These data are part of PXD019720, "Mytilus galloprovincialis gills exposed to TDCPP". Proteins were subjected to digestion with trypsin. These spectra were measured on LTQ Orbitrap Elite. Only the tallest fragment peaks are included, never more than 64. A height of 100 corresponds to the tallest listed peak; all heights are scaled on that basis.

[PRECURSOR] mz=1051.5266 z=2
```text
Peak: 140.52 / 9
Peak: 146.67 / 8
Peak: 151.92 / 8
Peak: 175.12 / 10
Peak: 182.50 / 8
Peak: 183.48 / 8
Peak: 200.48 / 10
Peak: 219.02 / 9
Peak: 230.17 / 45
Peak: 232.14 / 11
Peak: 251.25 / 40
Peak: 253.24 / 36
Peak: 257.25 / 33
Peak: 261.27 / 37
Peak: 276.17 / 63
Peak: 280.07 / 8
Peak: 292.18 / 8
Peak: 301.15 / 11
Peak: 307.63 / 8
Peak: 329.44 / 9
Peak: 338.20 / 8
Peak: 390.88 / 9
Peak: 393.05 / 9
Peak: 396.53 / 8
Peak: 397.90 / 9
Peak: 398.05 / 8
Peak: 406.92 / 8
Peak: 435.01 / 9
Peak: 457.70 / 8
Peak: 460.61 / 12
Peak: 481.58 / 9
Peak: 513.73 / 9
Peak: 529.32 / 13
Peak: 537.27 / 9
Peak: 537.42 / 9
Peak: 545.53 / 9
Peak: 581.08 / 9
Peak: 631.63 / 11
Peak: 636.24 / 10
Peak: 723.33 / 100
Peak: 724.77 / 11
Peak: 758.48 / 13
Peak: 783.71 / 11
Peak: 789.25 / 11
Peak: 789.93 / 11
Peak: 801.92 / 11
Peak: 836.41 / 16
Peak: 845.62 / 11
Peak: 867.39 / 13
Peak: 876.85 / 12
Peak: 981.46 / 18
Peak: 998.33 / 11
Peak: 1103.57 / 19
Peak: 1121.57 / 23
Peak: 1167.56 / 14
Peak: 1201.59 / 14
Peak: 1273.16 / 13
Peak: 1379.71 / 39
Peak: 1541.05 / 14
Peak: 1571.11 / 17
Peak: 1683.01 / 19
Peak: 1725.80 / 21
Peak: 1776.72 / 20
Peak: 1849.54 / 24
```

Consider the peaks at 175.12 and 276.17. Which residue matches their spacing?
Gap: 101.05 | Match: threonine (T) | Residue mass: 101.05

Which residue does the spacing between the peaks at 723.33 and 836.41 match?
Measured gap 113.08 versus residue mass 113.08: a match to leucine or isoleucine (L/I).

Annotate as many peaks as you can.
175.12,y1 +R
276.17,y2 +T
981.46,y9
1167.56,y11 +SV
1379.71,y13 +IV
1725.80,y16 +C[Carbamidomethyl]AD
537.27,b2 +[TMT6plex]-FC[Carbamidomethyl]
723.33,b4 +AD
836.41,b5 +I
1121.57,b8 +VSV
1103.57,b8-18
230.17,whole tag

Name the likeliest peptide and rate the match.
[TMT6plex]-FC[Carbamidomethyl]ADIVSVLGMTTSDTR
Probability: 99%

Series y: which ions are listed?
y1, y2, y9, y11, y13 and y16.

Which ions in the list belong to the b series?
b2, b4, b5 and b8.

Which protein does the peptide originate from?
26S proteasome non-ATPase regulatory subunit 2 (MGAL_10B074769, A0A8B6HPY9), residues 105 to 121.

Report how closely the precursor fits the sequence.
Theoretical m/z 1051.5266; mass error 0.0 ppm.